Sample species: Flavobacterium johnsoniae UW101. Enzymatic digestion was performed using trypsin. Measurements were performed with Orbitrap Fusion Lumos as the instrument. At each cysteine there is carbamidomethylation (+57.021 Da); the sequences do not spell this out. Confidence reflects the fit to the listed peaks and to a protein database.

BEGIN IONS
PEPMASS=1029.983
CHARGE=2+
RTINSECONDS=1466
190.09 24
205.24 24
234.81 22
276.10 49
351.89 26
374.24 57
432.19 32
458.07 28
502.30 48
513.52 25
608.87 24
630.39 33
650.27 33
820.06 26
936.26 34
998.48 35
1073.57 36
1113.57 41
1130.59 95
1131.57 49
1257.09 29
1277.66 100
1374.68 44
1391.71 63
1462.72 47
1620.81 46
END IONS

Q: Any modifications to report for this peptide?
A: Yep: oxidation on M3.

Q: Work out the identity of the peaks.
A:
374.24: y(3)
502.30: y(4)
630.39: y(5)
1073.57: y(9)
1130.59: y(10)
1277.66: y(11)
1391.71: y(12)
1620.81: y(15)
276.10: b(3)
1113.57: y(10)-NH3
1374.68: y(12)-NH3
432.19: b(5)-CH4SO
650.27: b(7)-H2O

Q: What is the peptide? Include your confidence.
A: AGM(ox)YGTANFGSNNQKQNLK
Estimated probability: 99%

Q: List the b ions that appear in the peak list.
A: b3.

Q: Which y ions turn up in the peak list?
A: y3, y4, y5, y9, y10, y11, y12 and y15.

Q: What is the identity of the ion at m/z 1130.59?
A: The ion observed at m/z 1130.59 is y(10). It represents the last 10 residues (GSNNQKQNLK), charge 1+.